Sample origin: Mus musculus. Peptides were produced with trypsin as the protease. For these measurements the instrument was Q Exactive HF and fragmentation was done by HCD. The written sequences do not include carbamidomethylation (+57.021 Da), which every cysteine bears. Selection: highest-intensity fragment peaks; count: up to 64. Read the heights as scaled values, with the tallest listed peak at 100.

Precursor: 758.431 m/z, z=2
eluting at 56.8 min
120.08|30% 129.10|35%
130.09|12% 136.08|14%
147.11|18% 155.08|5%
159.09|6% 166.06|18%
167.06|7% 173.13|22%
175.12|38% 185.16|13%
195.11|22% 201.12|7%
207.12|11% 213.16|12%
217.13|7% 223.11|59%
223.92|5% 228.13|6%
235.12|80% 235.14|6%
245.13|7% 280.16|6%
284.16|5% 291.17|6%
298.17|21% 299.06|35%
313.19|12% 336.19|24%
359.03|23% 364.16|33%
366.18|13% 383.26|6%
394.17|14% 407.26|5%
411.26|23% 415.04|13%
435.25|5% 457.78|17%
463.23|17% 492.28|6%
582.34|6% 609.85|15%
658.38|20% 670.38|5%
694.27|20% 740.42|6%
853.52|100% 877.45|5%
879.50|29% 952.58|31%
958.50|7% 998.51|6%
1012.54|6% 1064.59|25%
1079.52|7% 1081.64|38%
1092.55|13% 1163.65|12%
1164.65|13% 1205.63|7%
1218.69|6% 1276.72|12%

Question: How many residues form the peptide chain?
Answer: Its length is 13 residues.

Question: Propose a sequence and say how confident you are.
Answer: SIPHEVPQILINR
Probability correct: 0.99
Close rivals: nothing close

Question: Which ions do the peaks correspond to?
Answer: 173.13 = a2, 175.12 = y1, 201.12 = b2, 280.16 = b3-H2O, 298.17 = b3, 364.16 = internal-PHE, 366.18 = internal-HEV, 463.23 = internal-PHEV, 609.85 = y10++, 658.38 = y11++, 853.52 = y7, 952.58 = y8, 1081.64 = y9, 1218.69 = y10

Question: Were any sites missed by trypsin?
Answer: No missed sites.

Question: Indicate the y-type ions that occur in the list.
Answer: y1, y7, y8, y9, y10 and y11.